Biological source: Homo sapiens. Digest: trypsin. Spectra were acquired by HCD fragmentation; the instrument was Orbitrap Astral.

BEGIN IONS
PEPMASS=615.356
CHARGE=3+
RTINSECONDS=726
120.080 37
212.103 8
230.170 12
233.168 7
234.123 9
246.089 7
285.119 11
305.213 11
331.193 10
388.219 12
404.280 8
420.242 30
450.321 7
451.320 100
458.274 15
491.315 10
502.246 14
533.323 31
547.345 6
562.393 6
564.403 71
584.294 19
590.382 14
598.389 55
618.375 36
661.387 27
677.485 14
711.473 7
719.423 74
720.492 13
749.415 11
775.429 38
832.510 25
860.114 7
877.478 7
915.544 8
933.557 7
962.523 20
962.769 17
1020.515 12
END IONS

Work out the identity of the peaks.
451.320 → y1 +K[+304.2071]
564.403 → y2 +L
677.485 → y3 +L
420.242 → b1 +[+304.2071]-D
533.323 → b2 +I
661.387 → b3 +Q
775.429 → b4 +N
1020.515 → b6 +MN
246.089 → int NM
120.080 → imm(F)
305.213 → tag ion

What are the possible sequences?
[+304.2071]-DIQNMNFLLK[+304.2071] (prob. 99%)

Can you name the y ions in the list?
y1, y2 and y3.